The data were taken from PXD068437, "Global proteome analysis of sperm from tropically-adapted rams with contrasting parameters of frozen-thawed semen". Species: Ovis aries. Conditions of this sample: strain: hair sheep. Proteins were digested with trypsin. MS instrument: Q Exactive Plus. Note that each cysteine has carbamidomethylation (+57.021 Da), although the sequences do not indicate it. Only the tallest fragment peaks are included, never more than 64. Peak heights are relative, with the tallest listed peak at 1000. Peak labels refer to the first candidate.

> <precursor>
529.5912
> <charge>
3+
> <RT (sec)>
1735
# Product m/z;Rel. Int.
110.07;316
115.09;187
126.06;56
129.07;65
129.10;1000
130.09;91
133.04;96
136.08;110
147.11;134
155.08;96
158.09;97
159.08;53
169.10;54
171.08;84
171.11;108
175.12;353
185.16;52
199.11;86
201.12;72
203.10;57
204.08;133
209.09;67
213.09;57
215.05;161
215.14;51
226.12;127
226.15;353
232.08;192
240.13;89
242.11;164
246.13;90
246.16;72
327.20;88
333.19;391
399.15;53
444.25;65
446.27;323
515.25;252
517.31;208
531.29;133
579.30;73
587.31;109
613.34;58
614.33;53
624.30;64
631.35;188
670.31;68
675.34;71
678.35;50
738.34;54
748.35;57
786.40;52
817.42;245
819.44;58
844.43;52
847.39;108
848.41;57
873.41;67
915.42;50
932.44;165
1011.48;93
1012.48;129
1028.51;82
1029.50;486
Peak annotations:
mz,ion
1029.50,y10
333.19,y3
226.15,PK internal
175.12,y1
446.27,y4
515.25,y10^2
817.42,y8
517.31,y5
232.08,b2
631.35,y6
932.44,y9
204.08,a2
1012.48,y10-NH3
171.11,TP-CO internal
158.09,y1-NH3
133.04,immonium C(cam)
1011.48,y10-H2O
327.20,TPK internal
199.11,TP internal
579.30,y11^2
201.12,IS internal
246.16,y2
624.30,PKPN[Deamidated]GE internal
613.34,y6-H2O
213.09,PN[Deamidated] internal
399.15,PN[Deamidated]GE internal
159.08,SA internal
614.33,y6-NH3
678.35,y13^2
915.42,y9-NH3
Proposed sequence: ACTPKPN[Deamidated]GENAISAR - almost certain
PTMs: deamidation on N7; Error: -0.1 ppm; Intensity explained: 53%; Backbone bonds with an ion: 11 of 14; Order taken from the database: A1-C2, T3-P4, G8-E9